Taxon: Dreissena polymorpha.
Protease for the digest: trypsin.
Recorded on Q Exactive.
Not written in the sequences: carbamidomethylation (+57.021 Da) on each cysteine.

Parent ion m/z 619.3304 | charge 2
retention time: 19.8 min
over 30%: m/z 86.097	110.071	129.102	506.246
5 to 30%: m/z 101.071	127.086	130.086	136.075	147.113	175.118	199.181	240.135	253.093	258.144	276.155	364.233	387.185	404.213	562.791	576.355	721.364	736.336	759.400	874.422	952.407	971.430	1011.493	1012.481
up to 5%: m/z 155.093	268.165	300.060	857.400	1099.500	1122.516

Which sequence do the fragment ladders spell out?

Taking the precursor at m/z 619.3304 with its charge of 2+, we get a neutral mass of 1236.646 Da.

y ladder as read from the C-terminus, with water plus a proton (19.018) as the base:
y1 147.113: +128.095 = K
y2 276.155: +129.042 = E
y3 404.213: +128.058 = Q
y 759.400: +355.187 = a gap, left open
y 874.422: +115.022 = D
y 1011.493: +137.071 = H
Intact peptide (MH+) less the final y ion: 226.16 = tentatively L/I + L/I

The b-ion series, read from the N-terminus, with a start of 1.007 (one proton):
b 364.233: +363.226 = a gap, left open
b 721.364: +357.131 = a gap, left open

Between the cleavages of b 721.364 and y 759.400, by the precursor mass: 242.10 = a gap (could be N + Q, in either order)
Between the cleavages of b 721.364 and y 404.213, by the precursor mass: 113.08 = L/I

Reading, N- to C-terminus: {226.16}HD{242.10}LQEK (unresolved stretches are given as masses). L = Leu or Ile.

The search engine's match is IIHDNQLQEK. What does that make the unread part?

II accounts for the 226.16 gap (calc. 226.168).
NQ accounts for the 242.10 gap (calc. 242.102).
Peptide mass: 1236.646 Da (calculated).

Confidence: secure
Interpreted peaks: {"imm(L/I)": 86.097, "imm(Q)": 101.071, "imm(H)": 110.071, "y1-H2O": 129.102, "y1-NH3": 130.086, "y1": 147.113, "a2": 199.181, "int HD": 253.093, "y2-H2O": 258.144, "y2": 276.155, "b3": 364.233, "y3-NH3": 387.185, "y3": 404.213, "y8^2": 506.246, "y9^2": 562.791, "b6": 721.364, "y6": 759.400, "y7-NH3": 857.400, "y7": 874.422, "y8": 1011.493}